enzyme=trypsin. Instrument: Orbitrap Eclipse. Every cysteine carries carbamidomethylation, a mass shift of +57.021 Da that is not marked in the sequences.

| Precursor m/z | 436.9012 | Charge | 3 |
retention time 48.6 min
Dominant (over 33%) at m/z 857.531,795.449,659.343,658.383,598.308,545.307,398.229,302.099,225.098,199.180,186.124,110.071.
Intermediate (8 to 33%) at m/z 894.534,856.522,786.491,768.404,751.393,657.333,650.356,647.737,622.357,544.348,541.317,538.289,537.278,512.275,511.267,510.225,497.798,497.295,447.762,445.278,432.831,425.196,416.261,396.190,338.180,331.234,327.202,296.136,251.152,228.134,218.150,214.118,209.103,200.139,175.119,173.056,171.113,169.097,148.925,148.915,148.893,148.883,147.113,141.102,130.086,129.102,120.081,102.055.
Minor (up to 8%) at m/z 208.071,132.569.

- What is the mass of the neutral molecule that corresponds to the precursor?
  Take the m/z, subtract 1.00728, multiply what remains by 3, and you get 1307.682 Da.

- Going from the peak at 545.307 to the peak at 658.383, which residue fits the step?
  The distance between the peaks is 113.076, which fits the residue mass of leucine or isoleucine (L/I), 113.084.

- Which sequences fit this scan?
  LGDEVHLEQLR
Estimated confidence: 99%

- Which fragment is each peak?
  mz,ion
175.119,y1
416.261,y3
545.307,y4
658.383,y5
795.449,y6
398.229,y6^2
447.762,y7^2
598.308,y10^2
171.113,b2
302.099,int(GDE)
102.055,immonium E
110.071,immonium H
Probably co-isolated: LISHAGALVNLAK, 3+, precursor 436.27. Ions: y1 147.113, y2 218.150, y3 331.234, y4 445.278, y5 544.348, y9 856.522